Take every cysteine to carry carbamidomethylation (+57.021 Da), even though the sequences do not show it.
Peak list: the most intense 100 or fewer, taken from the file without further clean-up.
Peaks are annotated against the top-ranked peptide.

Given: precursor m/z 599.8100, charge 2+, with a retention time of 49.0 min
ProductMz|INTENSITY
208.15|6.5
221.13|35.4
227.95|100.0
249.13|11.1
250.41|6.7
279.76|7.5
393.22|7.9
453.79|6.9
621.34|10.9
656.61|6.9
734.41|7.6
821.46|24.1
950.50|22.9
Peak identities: 393.22 y3 +FAR, 621.34 y5 +LD, 734.41 y6 +L, 821.46 y7 +S, 950.50 y8 +E, 249.13 b2 +TF, 221.13 a2
First choice: TFESLLDFAR (confidence 0.99)
PTMs: none
Precursor error: +2.0 ppm
Explained intensity: 47%
Backbone bonds with an ion: 5 of 9
Order taken from the database: T1-F2, L6-D7, F8-R10

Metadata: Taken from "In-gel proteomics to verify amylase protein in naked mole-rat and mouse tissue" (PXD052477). The study's record names Mus musculus and Heterocephalus glaber. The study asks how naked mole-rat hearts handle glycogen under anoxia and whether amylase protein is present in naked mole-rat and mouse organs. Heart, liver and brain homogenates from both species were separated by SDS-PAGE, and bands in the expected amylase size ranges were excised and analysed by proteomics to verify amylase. Experimental condition: extract: in-gel tryptic digest. Digested with trypsin. Spectra were recorded on Orbitrap Exploris 480 using HCD fragmentation.